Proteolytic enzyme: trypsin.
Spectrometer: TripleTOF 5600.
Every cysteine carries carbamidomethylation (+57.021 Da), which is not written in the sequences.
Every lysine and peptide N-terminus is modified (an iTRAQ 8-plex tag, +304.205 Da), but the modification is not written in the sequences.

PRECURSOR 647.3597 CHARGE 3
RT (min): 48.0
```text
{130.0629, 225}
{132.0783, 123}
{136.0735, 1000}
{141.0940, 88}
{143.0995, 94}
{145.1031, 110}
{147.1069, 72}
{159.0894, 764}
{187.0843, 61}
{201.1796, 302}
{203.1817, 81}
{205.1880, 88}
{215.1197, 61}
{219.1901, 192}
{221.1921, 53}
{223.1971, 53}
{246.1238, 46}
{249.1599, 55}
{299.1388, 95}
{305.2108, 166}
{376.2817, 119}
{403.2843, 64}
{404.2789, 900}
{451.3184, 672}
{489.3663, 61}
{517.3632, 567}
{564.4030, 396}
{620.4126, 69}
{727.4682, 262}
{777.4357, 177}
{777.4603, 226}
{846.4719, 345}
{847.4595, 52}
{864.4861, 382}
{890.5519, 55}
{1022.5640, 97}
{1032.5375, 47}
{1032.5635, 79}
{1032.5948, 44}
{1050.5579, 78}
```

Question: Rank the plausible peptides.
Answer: VLMESWYYLK
P(correct): 0.99

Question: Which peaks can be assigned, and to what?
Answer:
- y_1, 451.3184
- y_2, 564.4030
- y_3, 727.4682
- b_1, 404.2789
- b_2, 517.3632
- b_4, 777.4603
- b_5, 864.4861
- b_6, 1050.5579
- b_5-H2O, 846.4719
- b_6-H2O, 1032.5375
- a_1, 376.2817
- a_2, 489.3663
- a_3, 620.4126
- a_6, 1022.5640
- Y immonium, 136.0735
- W immonium, 159.0894
- tag ion, 305.2108